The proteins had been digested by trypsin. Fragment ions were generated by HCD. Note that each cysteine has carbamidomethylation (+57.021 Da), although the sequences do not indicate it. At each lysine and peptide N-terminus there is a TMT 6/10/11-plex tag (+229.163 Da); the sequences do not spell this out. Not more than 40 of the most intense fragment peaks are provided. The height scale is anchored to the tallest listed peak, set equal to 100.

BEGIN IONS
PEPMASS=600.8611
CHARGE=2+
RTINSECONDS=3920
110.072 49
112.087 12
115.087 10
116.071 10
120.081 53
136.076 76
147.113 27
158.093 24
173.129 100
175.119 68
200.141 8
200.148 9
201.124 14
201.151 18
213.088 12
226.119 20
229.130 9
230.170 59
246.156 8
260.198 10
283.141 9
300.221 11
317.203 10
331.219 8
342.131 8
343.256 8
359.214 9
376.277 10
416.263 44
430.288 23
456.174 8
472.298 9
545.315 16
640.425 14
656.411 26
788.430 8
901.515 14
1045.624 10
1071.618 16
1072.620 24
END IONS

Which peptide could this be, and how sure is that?
SLDPSLALR
Confidence: 90%

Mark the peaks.
175.119 -> y1, 230.170 -> tag ion, 656.411 -> y6, 158.093 -> y1-NH3, 430.288 -> b2, 545.315 -> b3, 112.087 -> R-NH3 immonium, 317.203 -> b1

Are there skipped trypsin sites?
No missed sites.